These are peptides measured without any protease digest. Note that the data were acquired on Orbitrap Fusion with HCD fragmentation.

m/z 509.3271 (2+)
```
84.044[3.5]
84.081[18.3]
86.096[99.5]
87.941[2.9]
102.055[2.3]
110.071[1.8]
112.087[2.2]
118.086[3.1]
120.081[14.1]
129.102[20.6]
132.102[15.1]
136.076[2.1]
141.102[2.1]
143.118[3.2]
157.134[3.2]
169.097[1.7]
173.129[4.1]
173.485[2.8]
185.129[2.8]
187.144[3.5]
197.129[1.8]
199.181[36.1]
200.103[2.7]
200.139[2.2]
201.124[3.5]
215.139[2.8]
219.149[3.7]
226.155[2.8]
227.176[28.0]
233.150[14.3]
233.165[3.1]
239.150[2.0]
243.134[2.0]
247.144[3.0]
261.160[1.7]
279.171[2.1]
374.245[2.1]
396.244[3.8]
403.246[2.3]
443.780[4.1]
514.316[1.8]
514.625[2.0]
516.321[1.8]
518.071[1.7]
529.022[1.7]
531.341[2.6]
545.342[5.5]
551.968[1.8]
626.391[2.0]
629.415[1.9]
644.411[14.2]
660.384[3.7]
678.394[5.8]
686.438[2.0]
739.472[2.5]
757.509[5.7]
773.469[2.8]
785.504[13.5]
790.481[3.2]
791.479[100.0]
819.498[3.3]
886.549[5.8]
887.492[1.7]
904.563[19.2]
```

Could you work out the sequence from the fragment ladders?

Precursor m/z 509.3271 at 2+ works out to 1016.640 Da neutral mass.

y ladder, starting at 19.018 for water plus a proton, read from the C-terminus:
y1 132.102: +113.084 = L/I
y2 233.150: +101.048 = T
y? 545.342: +312.192 = a mass that would fit R + R
y? 644.411: +99.069 = V
y? 791.479: +147.068 = F
y? 904.563: +113.084 = L/I
Whole peptide (MH+) minus the last y ion: 113.08 = L/I

b series | from N-terminus | start H+ (1.007):
b2 227.176: +226.169 = a mass that would fit L/I + L/I
b3 374.245: +147.069 = F
b5 629.415: +255.170 = a gap that may be R + V (this step gives no order)
b6 686.438: +57.023 = G
b7 785.504: +99.066 = V
b8 886.549: +101.045 = T
Between the last b ion and the whole peptide (MH+ - H2O): 113.09 = L/I

Between the cleavages of b 629.415 and y 545.342, by the precursor mass: 156.10 = R

ILFVRGVTL matches; calculated mass 1016.638 Da. Note that the steps do not separate L from I.

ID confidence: confident
What each peak is: L/I immonium 86.096; R-NH3 immonium 112.087; F immonium 120.081; y1 132.102; internal VT-CO 173.129; a2 199.181; internal VT 201.124; y2-H2O 215.139; internal FV-CO 219.149; b2 227.176; y2 233.150; internal LF-CO 233.165; internal FV 247.144; internal LF 261.160; b3 374.245; y7++ 396.244; internal FVR 403.246; b8++ 443.780; y5 545.342; b5 629.415; y6 644.411; b6 686.438; a7 757.509; y7-H2O 773.469; b7 785.504; y7 791.479; b8 886.549; y8 904.563